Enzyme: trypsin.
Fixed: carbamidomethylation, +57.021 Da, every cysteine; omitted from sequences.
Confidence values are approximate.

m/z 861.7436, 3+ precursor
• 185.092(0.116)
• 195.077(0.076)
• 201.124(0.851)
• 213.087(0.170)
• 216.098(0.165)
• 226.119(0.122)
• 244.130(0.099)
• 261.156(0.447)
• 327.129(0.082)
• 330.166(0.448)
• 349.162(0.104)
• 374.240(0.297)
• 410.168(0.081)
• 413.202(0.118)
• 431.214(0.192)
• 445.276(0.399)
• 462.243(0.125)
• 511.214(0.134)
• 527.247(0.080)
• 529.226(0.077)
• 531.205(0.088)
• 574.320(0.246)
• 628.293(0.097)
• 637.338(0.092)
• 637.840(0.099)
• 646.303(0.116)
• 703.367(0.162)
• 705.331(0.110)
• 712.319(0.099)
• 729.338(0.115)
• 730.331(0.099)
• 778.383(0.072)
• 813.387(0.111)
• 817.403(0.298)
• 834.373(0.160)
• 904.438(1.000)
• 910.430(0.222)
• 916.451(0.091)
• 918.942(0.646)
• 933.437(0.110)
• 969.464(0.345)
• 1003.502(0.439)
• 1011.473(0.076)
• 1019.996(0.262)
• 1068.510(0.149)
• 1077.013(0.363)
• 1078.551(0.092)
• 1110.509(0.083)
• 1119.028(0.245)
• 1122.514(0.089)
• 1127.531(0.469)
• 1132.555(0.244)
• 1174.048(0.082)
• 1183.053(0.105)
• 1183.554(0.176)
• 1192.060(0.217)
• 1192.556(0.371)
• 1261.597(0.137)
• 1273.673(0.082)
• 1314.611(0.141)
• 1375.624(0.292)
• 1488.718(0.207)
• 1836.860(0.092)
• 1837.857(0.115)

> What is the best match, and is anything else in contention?
- SLETNTTPNHLNEEVSNEEALNK [0.99]

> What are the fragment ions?
201.124 [b2]; 216.098 [internal TN]; 244.130 [y2-NH3]; 261.156 [y2]; 330.166 [b3]; 349.162 [internal PNH]; 374.240 [y3]; 413.202 [b4-H2O]; 431.214 [b4]; 445.276 [y4]; 462.243 [internal PNHL]; 527.247 [b5-H2O]; 574.320 [y5]; 628.293 [b6-H2O]; 646.303 [b6]; 703.367 [y6]; 705.331 [internal PNHLNE]; 729.338 [b7-H2O]; 730.331 [b7-NH3]; 813.387 [y14²⁺]; 817.403 [y7]; 904.438 [y8]; 910.430 [y16-NH3²⁺]; 918.942 [y16²⁺]; 969.464 [y17²⁺]; 1003.502 [y9]; 1011.473 [y18-NH3²⁺]; 1019.996 [y18²⁺]; 1068.510 [y19-NH3²⁺]; 1077.013 [y19²⁺]; 1119.028 [y20-NH3²⁺]; 1127.531 [y20²⁺]; 1132.555 [y10]; 1183.053 [y21-H2O²⁺]; 1183.554 [y21-NH3²⁺]; 1192.060 [y21²⁺]; 1192.556 [y21²⁺+i]; 1261.597 [y11]; 1375.624 [y12]; 1488.718 [y13]; 1836.860 [y16]; 1837.857 [y16+i]

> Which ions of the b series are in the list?
b2, b3, b4 and b6.